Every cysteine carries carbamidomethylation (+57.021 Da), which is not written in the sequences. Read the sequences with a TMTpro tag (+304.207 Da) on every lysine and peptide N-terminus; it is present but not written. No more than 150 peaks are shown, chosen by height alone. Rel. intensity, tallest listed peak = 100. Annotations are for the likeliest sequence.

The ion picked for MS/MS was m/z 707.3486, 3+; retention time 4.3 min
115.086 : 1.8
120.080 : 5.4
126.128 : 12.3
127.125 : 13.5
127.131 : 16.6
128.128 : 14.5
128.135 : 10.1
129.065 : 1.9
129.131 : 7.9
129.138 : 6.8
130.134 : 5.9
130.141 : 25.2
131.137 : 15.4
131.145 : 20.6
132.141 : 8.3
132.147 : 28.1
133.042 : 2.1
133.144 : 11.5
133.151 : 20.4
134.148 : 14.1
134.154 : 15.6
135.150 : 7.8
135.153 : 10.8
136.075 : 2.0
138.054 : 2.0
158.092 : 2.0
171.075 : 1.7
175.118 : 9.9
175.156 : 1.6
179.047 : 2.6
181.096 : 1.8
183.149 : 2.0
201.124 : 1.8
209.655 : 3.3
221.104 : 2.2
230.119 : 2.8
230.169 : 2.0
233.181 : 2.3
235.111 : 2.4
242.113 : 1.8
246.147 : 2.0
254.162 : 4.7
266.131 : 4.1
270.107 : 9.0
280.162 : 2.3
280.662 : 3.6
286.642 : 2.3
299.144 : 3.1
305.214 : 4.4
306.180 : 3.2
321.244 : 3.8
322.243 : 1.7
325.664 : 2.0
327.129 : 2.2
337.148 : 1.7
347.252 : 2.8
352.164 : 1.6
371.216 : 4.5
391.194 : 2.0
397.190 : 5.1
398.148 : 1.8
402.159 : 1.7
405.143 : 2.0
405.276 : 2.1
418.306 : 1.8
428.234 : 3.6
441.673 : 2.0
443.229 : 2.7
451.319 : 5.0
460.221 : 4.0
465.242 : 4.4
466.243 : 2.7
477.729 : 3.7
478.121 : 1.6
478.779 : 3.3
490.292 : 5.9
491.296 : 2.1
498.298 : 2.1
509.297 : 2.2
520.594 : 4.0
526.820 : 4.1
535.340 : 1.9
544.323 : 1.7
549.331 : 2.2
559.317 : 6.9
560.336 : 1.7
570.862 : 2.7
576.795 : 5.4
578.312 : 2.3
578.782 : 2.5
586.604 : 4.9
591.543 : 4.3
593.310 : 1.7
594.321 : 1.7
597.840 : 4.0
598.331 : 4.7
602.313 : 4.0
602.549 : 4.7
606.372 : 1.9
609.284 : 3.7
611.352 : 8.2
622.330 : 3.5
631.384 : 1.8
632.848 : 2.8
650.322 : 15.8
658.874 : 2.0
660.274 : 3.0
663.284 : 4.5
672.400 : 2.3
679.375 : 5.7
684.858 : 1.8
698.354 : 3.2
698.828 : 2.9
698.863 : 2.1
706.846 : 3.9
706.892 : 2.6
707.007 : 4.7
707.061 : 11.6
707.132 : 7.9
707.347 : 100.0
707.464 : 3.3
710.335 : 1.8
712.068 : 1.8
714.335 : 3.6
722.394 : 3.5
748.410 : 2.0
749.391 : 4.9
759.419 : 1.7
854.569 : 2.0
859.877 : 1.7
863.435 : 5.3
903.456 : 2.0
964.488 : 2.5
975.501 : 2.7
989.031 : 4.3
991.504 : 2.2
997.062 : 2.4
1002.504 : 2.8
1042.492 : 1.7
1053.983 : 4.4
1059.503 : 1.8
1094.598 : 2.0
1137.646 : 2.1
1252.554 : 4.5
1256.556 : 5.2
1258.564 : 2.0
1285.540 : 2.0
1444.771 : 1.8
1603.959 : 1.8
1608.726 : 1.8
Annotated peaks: 451.319 [y1 +K], 611.352 [y2 +C], 306.180 [y2++], 1002.504 [y5 +DFE], 1059.503 [y6 +G], 578.782 [y7++ +P], 490.292 [b2 +GQ], 650.322 [b3 +C], 749.391 [b4 +V], 863.435 [b5 +N], 964.488 [b6 +T], 594.321 [y2-NH3], 722.394 [y3-H2O], 1042.492 [y6-NH3], 622.330 [a3], 707.347 [precursor+++], 270.107 [internal PGD], 120.080 [Imm-F], 133.042 [Imm-C(cam)], 305.214 [tag ion], 126.128 [reporter], 127.125 [reporter], 127.131 [reporter], 128.128 [reporter], 128.135 [reporter], 129.131 [reporter], 129.138 [reporter], 130.134 [reporter], 130.141 [reporter], 131.137 [reporter], 131.145 [reporter], 132.141 [reporter], 132.147 [reporter], 133.144 [reporter], 133.151 [reporter], 134.148 [reporter], 134.154 [reporter], 135.150 [reporter], 135.153 [reporter], 491.296 [b2 13C]
Putative peptide: GQCVNTPGDFECK
Match confidence: 99%
Other contenders: -
Molecular formula: C77[13C]14H144N20[15N]4O29S2
Calculated mass: 2119.0324 Da
Precursor mass error: -4.0 ppm
Cleavages seen: 9 of 12
Protein match: Fibrillin-1 (FBN1, P35555)
Residues: 1084-1096
Neutral mass: 2119.024 Da
Order not fixed by the main ion series: G1-Q2, D9-E11

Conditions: Source organism: Homo sapiens. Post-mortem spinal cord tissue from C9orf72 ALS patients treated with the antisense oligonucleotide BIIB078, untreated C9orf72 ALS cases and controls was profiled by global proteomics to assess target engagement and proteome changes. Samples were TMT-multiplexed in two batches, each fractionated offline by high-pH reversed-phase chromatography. Sample details: run type: fraction series; material: spinal cord tissue; extract: high-pH reversed-phase peptide fraction; fraction: 62. Proteins were cut into peptides with trypsin. Spectra were recorded on Orbitrap Astral using HCD fragmentation.